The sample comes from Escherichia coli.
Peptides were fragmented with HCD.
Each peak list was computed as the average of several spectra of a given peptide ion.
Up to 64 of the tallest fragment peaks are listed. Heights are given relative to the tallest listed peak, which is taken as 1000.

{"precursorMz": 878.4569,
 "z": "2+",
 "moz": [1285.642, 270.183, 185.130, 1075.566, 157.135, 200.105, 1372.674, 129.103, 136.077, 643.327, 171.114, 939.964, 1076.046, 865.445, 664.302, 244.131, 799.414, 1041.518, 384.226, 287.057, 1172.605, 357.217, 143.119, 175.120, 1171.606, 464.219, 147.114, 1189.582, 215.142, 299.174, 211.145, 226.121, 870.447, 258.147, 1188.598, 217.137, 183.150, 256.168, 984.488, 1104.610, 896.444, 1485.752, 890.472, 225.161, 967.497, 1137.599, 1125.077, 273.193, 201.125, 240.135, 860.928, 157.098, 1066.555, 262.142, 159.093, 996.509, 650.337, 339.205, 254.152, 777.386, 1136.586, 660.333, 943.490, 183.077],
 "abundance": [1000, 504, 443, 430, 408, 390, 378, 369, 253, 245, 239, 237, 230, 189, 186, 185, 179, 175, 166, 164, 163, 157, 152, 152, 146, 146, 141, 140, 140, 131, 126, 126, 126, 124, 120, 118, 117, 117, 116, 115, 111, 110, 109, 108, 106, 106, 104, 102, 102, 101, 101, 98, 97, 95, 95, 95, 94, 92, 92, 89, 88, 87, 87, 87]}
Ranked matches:
1. GLVLSPFGN(+0.98)ASFAGVYR: probable
Modifications: deamidation on N9
Calculated monoisotopic mass: 1754.8992 Da
Species: Escherichia coli
Fragment ions: 175.120 is y(1)+, 799.414 is y(7)+, 870.447 is y(8)+, 1189.582 is y(11)+, 171.114 is b(2)+, 270.183 is b(3)+, 143.119 is a(2)+, 136.077 is imm Y